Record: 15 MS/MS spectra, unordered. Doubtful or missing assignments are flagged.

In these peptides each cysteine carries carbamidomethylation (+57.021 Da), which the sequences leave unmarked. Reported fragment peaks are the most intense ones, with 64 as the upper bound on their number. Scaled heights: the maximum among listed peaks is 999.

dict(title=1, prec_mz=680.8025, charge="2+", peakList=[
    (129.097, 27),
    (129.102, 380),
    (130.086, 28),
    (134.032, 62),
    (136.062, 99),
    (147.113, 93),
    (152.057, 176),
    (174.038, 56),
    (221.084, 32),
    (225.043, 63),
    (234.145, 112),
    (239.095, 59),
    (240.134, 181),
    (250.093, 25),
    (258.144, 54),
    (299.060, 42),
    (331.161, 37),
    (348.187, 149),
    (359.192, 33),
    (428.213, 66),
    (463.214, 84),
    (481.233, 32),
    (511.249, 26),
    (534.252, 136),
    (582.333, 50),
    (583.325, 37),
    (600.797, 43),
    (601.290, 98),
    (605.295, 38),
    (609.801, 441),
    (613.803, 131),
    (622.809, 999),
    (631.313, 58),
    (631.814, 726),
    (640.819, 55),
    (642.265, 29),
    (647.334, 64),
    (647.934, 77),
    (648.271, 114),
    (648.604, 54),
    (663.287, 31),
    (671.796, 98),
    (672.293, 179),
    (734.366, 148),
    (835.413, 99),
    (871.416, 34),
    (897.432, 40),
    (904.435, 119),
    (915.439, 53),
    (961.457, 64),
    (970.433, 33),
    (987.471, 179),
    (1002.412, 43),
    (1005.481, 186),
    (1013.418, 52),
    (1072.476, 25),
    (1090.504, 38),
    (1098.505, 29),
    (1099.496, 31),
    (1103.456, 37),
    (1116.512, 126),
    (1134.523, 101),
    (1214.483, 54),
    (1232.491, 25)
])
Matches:
1. KETS(ph)TSLADNSK, probability 95%
Formula: C51H90N15O26P | Precursor mass error: -1.1 ppm | Explained intensity: 50%
Fragment annotation:
147.113	y(1)
234.145	y(2)
348.187	y(3)
463.214	y(4)
534.252	y(5)
647.334	y(6)
734.366	y(7)
835.413	y(8)
1002.412	y(9)
1103.456	y(10)
1232.491	y(11)
258.144	b(2)
359.192	b(3)
1013.418	b(9)
1214.483	b(11)
129.102	y(1)-H2O
130.086	y(1)-NH3
331.161	y(3)-NH3
904.435	y(9)-H3PO4
1005.481	y(10)-H3PO4
1134.523	y(11)-H3PO4
240.134	b(2)-H2O
428.213	b(4)-H3PO4
915.439	b(9)-H3PO4
1116.512	b(11)-H3PO4
631.814	parent-H3PO4++
671.796	parent-H2O++
672.293	parent-NH3++

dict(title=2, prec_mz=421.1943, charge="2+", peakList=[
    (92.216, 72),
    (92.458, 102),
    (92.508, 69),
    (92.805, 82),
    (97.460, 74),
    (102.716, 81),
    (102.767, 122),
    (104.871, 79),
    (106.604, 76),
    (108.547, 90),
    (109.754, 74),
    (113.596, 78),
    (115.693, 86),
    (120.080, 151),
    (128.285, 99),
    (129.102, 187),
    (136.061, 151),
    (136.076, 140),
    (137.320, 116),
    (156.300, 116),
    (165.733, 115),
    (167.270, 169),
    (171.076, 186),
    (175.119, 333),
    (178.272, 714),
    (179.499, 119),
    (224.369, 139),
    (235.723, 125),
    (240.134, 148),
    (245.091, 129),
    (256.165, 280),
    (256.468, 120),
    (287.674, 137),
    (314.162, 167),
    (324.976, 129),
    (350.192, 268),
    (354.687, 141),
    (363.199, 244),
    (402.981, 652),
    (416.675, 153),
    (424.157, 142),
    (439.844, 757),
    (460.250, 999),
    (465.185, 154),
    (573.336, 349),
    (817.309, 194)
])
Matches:
1. S(ph)TLEGVR, probability 80%
2. ST(ph)LEGVR, probability 15%
The peaks do not settle the modification site.
Fragment annotation (best match):
175.119	y(1)
460.250	y(4)
573.336	y(5)
171.076	b(2)-H3PO4

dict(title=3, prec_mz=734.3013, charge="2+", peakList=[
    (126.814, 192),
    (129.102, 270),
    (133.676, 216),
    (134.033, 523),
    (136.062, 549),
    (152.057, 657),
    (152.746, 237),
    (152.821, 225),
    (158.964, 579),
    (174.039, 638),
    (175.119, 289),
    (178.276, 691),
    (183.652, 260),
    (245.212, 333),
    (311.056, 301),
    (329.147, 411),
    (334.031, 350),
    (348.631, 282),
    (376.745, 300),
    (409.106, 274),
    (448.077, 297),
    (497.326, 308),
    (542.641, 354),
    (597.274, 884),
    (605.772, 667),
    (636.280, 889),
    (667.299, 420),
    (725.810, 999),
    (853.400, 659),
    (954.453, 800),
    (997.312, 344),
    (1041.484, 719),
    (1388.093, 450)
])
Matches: none found

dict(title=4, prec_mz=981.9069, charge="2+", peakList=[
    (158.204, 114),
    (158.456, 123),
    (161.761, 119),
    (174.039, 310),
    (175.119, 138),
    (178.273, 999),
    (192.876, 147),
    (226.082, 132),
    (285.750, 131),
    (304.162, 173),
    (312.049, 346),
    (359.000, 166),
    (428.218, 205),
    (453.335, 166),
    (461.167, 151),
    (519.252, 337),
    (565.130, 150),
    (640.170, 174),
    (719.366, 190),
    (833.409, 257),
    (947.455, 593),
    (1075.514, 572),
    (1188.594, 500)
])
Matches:
1. ESS(ph)FDELQNNSISQER, probability 55%
2. ES(ph)SFDELQNNSISQER, probability 45%
The peaks do not settle the modification site.
Fragment annotation (best match):
175.119	y(1)
304.162	y(2)
519.252	y(4)
719.366	y(6)
833.409	y(7)
947.455	y(8)
1075.514	y(9)
1188.594	y(10)

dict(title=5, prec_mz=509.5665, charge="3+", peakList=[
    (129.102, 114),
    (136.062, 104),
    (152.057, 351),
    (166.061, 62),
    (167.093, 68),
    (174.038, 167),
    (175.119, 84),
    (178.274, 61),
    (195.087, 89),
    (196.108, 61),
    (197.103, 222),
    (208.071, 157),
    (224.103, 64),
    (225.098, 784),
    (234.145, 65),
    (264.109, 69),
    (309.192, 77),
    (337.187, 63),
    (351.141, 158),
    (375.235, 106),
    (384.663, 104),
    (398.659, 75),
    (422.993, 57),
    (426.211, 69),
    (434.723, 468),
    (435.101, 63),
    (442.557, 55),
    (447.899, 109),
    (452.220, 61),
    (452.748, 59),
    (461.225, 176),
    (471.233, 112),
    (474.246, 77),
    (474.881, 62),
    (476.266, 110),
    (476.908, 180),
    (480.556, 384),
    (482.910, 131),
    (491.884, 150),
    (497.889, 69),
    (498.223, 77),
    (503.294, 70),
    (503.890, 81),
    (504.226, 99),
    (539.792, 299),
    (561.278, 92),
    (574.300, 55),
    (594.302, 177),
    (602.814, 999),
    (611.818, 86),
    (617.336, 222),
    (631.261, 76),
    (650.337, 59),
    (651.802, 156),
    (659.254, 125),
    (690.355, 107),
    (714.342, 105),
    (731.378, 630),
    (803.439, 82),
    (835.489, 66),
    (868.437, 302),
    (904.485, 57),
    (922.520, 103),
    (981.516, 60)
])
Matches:
1. SHGS(ph)PIHNNQLSR, probability 99%
Formula: C59H96N23O23P | Precursor mass error: -0.7 ppm | Explained intensity: 62%
Fragment annotation:
175.119	y(1)
375.235	y(3)
503.294	y(4)
617.336	y(5)
731.378	y(6)
868.437	y(7)
434.723	y(7)++
981.516	y(8)
539.792	y(9)++
651.802	y(11)++
480.556	y(12)+++
225.098	b(2)
659.254	b(6)
398.659	b(7)++
426.211	y(7)-NH3++
574.300	y(10)-H3PO4++
602.814	y(11)-H3PO4++
264.109	b(3)-H2O
351.141	b(4)-H3PO4
561.278	b(6)-H3PO4
197.103	a(2)
631.261	a(6)
476.908	parent-H3PO4+++
503.890	parent-NH3+++
167.093	internal-HG-CO
195.087	internal-HG
504.226	parent-NH3+++ isotope

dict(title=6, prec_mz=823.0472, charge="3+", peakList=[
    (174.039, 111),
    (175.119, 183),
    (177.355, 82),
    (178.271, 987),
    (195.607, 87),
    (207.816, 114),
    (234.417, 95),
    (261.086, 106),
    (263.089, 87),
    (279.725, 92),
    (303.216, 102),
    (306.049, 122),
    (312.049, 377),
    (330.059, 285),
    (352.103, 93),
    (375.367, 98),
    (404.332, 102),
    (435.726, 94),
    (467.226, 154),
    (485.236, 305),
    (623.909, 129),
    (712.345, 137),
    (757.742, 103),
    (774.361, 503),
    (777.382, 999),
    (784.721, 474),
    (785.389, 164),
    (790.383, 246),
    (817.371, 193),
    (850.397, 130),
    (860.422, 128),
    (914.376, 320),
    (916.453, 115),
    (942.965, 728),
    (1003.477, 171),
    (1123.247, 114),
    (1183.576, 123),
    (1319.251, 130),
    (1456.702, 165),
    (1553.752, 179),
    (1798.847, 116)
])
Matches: no peptide assigned

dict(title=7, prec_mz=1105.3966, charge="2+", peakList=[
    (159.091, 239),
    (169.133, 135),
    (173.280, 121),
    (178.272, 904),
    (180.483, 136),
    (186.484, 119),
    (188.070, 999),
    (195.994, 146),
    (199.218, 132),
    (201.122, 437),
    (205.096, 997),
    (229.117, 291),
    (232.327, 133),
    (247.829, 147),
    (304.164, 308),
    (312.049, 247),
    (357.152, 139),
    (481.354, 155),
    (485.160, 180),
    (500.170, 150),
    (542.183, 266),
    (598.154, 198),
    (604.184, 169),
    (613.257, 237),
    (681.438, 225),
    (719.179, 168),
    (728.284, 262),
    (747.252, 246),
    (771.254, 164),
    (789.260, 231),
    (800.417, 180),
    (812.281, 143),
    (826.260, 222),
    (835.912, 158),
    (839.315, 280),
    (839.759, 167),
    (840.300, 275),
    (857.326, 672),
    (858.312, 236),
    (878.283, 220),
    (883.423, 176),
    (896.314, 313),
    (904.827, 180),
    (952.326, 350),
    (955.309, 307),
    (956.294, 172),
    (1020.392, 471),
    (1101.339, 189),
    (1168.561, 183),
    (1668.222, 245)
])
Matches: unknown

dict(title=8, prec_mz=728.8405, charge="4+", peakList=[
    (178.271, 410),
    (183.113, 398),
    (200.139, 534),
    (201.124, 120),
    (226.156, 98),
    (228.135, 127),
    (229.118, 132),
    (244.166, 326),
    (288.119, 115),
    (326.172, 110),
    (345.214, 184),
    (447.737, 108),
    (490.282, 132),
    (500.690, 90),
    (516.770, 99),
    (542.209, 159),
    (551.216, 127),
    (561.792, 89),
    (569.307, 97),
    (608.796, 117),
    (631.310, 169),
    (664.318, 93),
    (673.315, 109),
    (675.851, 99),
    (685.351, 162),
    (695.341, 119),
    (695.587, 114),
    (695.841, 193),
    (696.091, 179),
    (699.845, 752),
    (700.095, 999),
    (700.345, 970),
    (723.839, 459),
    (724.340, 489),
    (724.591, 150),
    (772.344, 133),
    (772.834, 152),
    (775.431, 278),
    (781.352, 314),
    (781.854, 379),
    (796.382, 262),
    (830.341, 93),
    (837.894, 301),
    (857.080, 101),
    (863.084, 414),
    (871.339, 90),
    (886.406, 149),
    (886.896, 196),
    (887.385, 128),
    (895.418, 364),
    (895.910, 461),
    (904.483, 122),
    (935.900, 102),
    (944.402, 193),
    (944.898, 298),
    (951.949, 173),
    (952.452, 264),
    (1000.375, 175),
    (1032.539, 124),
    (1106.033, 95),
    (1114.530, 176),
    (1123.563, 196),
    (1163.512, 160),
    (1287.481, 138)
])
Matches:
1. QVGSSKPEVIDLDTES(ph)DQESTNKTPK, probability 95%
Formula: C117H195N32O52P | Precursor mass error: -0.2 ppm | Explained intensity: 50%
Fragment annotation:
244.166	y(2)
345.214	y(3)
775.431	y(7)
904.483	y(8)
1032.539	y(9)
516.770	y(9)++
772.834	y(13)++
830.341	y(14)++
886.896	y(15)++
944.402	y(16)++
228.135	b(2)
1163.512	b(21)++
226.156	y(2)-H2O
608.796	y(11)-H3PO4++
673.315	y(12)-H3PO4++
723.839	y(13)-H3PO4++
781.352	y(14)-H3PO4++
837.894	y(15)-H3PO4++
935.900	y(16)-NH3++
951.949	y(17)-H3PO4++
569.307	b(6)-H2O
796.382	b(8)-NH3
447.737	b(9)-H2O++
1123.563	b(11)-NH3
561.792	b(11)-H2O++
675.851	b(13)-H2O++
1114.530	b(21)-H3PO4++
200.139	a(2)
724.340	parent-H2O++++
724.591	parent-NH3++++
201.124	internal-EV-CO
229.118	internal-EV
326.172	internal-PEV
781.854	y(14)-H3PO4++ isotope
887.385	y(15)++ isotope
944.898	y(16)++ isotope
952.452	y(17)-H3PO4++ isotope

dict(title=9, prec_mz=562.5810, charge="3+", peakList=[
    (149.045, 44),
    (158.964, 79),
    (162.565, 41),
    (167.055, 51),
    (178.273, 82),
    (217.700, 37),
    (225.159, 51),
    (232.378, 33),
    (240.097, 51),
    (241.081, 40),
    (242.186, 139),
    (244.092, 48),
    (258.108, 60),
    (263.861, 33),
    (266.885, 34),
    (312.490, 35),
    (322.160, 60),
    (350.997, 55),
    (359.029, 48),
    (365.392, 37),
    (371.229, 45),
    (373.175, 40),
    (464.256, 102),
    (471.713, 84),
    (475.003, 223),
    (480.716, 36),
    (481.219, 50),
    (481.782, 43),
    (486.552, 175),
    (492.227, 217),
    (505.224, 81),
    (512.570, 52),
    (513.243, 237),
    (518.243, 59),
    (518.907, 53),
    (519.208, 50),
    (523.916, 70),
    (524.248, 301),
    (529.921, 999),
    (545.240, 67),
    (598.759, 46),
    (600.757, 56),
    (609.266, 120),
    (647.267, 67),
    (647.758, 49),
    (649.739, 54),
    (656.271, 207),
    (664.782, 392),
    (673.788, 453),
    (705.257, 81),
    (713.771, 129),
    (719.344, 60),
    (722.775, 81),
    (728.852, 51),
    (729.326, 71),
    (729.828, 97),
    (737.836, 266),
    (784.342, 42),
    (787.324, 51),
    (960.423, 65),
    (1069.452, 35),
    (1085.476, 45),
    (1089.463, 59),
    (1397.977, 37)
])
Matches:
1. LKEQEES(ph)EKDKEN, probability 99%
Formula: C65H109N18O32P | Precursor mass error: +1.1 ppm | Explained intensity: 43%
Fragment annotation:
505.224	y(4)
722.775	y(11)++
242.186	b(2)
371.229	b(3)
244.092	y(2)-H2O
373.175	y(3)-NH3
960.423	y(8)-H3PO4
480.716	y(8)-H3PO4++
1089.463	y(9)-H3PO4
545.240	y(9)-H3PO4++
609.266	y(10)-H3PO4++
649.739	y(10)-NH3++
673.788	y(11)-H3PO4++
713.771	y(11)-H2O++
737.836	y(12)-H3PO4++
225.159	b(2)-NH3
529.921	parent-H3PO4+++
240.097	internal-EQ-H2O
258.108	internal-EQ

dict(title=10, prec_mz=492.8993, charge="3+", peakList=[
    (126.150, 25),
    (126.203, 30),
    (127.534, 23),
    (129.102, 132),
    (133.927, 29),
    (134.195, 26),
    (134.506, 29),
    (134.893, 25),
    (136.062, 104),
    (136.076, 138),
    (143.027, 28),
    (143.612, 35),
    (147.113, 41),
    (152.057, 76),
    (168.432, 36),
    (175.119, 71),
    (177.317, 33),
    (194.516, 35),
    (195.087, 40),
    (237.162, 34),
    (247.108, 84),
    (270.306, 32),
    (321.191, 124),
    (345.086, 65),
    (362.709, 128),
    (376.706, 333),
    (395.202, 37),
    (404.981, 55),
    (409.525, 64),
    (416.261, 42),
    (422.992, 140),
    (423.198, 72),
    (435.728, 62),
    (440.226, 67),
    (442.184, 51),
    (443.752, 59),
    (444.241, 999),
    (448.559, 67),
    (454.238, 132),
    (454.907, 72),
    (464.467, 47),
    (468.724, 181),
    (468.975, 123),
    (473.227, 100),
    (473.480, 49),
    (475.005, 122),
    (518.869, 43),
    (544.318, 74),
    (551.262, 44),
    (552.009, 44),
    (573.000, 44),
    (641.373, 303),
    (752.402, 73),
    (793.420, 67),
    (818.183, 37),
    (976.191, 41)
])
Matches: no confident match

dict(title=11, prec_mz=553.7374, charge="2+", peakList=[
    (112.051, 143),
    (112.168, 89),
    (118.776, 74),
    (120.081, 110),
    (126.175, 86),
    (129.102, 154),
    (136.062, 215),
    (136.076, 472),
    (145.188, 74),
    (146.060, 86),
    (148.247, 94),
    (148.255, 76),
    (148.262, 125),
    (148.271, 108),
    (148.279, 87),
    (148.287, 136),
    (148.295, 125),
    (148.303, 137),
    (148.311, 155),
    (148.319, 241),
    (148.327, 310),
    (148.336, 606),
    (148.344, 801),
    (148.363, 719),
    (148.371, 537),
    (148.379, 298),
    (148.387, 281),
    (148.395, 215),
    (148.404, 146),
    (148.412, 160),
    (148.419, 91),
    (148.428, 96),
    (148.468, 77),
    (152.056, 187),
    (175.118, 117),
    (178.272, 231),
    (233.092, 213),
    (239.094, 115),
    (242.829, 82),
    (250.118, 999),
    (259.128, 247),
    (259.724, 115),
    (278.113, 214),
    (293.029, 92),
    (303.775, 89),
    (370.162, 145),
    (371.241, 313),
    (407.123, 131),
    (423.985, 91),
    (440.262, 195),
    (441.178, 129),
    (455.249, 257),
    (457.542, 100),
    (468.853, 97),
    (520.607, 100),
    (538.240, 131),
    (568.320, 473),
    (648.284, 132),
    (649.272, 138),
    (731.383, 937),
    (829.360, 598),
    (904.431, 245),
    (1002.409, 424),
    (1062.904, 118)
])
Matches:
1. NYYQS(ph)PVR, probability 99%
Formula: C46H68N13O17P | Precursor mass error: +0.8 ppm | Explained intensity: 33%
Fragment annotation:
175.118	y(1)
371.241	y(3)
538.240	y(4)
829.360	y(6)
278.113	b(2)
441.178	b(3)
440.262	y(4)-H3PO4
568.320	y(5)-H3PO4
648.284	y(5)-H2O
649.272	y(5)-NH3
731.383	y(6)-H3PO4
250.118	a(2)
136.076	imm. Y

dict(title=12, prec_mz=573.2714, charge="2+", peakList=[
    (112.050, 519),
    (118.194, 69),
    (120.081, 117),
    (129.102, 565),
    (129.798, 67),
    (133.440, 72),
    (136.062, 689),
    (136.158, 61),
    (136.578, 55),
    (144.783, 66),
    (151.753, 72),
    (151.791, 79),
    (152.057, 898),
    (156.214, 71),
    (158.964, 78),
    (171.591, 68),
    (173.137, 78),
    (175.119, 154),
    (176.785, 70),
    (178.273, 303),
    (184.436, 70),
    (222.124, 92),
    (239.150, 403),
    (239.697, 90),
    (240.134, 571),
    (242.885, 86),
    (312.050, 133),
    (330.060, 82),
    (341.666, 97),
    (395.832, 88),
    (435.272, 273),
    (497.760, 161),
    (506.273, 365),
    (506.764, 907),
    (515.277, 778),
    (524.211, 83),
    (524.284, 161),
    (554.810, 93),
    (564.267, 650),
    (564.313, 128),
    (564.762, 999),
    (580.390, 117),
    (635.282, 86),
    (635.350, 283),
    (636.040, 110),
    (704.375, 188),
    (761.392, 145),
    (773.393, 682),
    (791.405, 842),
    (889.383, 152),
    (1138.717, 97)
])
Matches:
1. QKSS(ph)AEFLR, probability 85%
2. QKS(ph)SAEFLR, probability 15%
The peaks do not settle the modification site.
Formula: C46H77N14O18P | Precursor mass error: +0.4 ppm | Explained intensity: 37%
Fragment annotation (best match):
175.119	y(1)
435.272	y(3)
564.313	y(4)
635.350	y(5)
889.383	y(7)
704.375	y(6)-H3PO4
791.405	y(7)-H3PO4
239.150	b(2)-H2O
240.134	b(2)-NH3
524.284	parent-H3PO4++
564.267	parent-H2O++
564.762	parent-NH3++
120.081	imm. F

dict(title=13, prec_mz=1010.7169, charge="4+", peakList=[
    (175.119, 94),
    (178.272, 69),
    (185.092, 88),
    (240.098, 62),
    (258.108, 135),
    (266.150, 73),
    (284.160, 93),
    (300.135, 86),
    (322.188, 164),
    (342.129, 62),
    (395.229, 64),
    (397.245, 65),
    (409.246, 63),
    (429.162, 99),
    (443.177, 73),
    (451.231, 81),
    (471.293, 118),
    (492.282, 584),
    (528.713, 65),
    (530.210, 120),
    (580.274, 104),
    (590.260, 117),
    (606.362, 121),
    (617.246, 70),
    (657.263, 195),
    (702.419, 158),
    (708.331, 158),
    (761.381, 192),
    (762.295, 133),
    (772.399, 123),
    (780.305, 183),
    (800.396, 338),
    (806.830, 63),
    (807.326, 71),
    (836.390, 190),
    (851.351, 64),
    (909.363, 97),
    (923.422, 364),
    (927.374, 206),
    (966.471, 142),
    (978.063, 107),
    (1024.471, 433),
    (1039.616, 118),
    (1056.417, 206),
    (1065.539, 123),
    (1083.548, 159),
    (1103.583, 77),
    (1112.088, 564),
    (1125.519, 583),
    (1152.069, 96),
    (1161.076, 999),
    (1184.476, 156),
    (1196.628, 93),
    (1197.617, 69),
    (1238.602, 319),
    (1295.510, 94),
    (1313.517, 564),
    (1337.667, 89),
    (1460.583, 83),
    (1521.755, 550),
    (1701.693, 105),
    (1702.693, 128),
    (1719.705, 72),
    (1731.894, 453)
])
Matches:
1. SPEDTSYFEQEFTSAPPTLT(ph)PLPSVLTTSQQEEFR, probability 70%
2. SPEDTSYFEQEFTSAPPT(ph)LTPLPSVLTTSQQEEFR, probability 30%
The peaks do not settle the modification site.
Fragment annotation (best match):
175.119	y(1)
322.188	y(2)
451.231	y(3)
580.274	y(4)
708.331	y(5)
836.390	y(6)
923.422	y(7)
1024.471	y(8)
1125.519	y(9)
1238.602	y(10)
1337.667	y(11)
1521.755	y(13)
761.381	y(13)++
1731.894	y(15)
1161.076	y(20)++
185.092	b(2)
429.162	b(4)
530.210	b(5)
617.246	b(6)
780.305	b(7)
927.374	b(8)
1056.417	b(9)
1184.476	b(10)
1313.517	b(11)
1460.583	b(12)
1719.705	b(15)
1112.088	y(20)-H3PO4++
1152.069	y(20)-H2O++
762.295	b(7)-H2O
909.363	b(8)-H2O
1295.510	b(11)-H2O
1701.693	b(15)-H2O
240.098	internal-EQ-H2O
258.108	internal-EQ
266.150	internal-APP
284.160	internal-PSV
342.129	internal-PED
395.229	internal-PLPS
397.245	internal-LPSV
409.246	internal-PPTL
443.177	internal-PEDT
590.260	internal-PPTLT(ph)
1702.693	b(15)-H2O isotope

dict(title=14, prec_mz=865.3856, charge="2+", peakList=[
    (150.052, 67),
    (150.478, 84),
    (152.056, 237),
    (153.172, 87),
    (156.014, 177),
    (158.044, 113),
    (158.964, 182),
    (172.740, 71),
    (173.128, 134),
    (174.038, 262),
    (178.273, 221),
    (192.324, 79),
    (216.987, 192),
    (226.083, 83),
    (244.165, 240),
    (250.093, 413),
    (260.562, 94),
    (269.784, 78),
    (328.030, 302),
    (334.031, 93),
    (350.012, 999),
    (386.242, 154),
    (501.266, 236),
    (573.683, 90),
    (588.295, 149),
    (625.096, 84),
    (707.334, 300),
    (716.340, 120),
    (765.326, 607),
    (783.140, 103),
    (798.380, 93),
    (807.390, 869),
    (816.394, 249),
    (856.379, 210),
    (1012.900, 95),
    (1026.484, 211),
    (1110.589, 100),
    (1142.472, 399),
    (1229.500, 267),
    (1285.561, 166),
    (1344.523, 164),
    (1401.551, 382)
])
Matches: no peptide assigned

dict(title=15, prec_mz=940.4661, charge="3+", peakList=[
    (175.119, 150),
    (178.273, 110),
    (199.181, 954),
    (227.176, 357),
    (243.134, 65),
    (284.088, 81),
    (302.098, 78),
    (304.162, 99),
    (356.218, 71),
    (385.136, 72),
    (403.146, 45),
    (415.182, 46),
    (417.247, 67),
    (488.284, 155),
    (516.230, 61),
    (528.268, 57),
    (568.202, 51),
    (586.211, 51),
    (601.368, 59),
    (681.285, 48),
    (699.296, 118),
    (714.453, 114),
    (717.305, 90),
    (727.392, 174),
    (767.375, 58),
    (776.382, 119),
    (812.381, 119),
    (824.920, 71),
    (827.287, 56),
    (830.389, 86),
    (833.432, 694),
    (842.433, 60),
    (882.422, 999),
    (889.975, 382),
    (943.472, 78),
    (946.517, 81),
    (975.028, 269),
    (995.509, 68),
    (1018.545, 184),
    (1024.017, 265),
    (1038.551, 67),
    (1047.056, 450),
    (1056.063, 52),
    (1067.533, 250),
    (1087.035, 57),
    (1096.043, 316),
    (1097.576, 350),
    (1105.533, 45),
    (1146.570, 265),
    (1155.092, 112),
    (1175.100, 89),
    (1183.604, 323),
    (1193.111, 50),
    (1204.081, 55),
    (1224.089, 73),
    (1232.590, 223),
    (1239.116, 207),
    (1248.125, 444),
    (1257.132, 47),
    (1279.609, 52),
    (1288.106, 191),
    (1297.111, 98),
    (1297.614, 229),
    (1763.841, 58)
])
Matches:
1. LIEGDTGSGIIPDEQERQS(ph)LIAIER, probability 99%
Formula: C116H196N33O46P | Precursor mass error: +0.5 ppm | Explained intensity: 88%
Fragment annotation:
175.119	y(1)
304.162	y(2)
417.247	y(3)
488.284	y(4)
601.368	y(5)
714.453	y(6)
776.382	y(12)++
1763.841	y(14)
882.422	y(14)++
995.509	y(16)++
1024.017	y(17)++
1067.533	y(18)++
1096.043	y(19)++
1146.570	y(20)++
1204.081	y(21)++
1232.590	y(22)++
1297.111	y(23)++
227.176	b(2)
356.218	b(3)
528.268	b(5)
830.389	b(9)
943.472	b(10)
727.392	y(12)-H3PO4++
767.375	y(12)-H2O++
833.432	y(14)-H3PO4++
889.975	y(15)-H3PO4++
946.517	y(16)-H3PO4++
975.028	y(17)-H3PO4++
1018.545	y(18)-H3PO4++
1047.056	y(19)-H3PO4++
1087.035	y(19)-H2O++
1097.576	y(20)-H3PO4++
1155.092	y(21)-H3PO4++
1183.604	y(22)-H3PO4++
1224.089	y(22)-NH3++
1248.125	y(23)-H3PO4++
1288.106	y(23)-H2O++
812.381	b(9)-H2O
1038.551	b(11)-H2O
199.181	a(2)
243.134	internal-IE
284.088	internal-EGD-H2O
302.098	internal-EGD
403.146	internal-EGDT
415.182	internal-IEGD
1297.614	y(23)++ isotope

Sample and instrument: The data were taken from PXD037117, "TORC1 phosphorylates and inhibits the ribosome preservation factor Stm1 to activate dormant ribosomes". The study's record names Saccharomyces cerevisiae and Homo sapiens. Acquisition instrument: Orbitrap Fusion Lumos.